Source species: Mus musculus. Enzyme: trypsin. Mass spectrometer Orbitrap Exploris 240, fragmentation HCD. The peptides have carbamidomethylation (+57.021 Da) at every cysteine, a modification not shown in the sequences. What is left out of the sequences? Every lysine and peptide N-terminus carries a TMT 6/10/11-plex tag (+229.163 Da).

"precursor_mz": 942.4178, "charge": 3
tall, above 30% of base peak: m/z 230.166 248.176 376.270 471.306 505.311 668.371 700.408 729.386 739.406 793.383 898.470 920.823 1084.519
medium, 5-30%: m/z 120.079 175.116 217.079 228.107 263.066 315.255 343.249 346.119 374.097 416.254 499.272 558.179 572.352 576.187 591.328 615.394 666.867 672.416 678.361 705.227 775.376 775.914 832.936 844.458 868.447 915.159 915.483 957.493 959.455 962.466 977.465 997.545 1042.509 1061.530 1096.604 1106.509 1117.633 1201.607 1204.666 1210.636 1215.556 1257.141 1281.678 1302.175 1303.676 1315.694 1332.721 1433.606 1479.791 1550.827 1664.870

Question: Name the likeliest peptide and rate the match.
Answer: M[+15.9949]TLSDPSEM[+15.9949]DELMSEEAYEK - strong, 95%

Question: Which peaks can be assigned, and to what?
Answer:
793.383 → b5
230.166 → intact tag
729.386 → b5-64
668.371 → y3
505.311 → y2
739.406 → y4
376.270 → y1
1084.519 → y7
1106.509 → b8
576.187 → internal PSEM[+15.9949]D
868.447 → y5
591.328 → b3
977.465 → b7
1215.556 → y8
678.361 → b4
1042.509 → b8-64
1433.606 → b11-64
705.227 → internal PSEM[+15.9949]DE
346.119 → internal SEE
775.376 → b5-18
959.455 → b7-18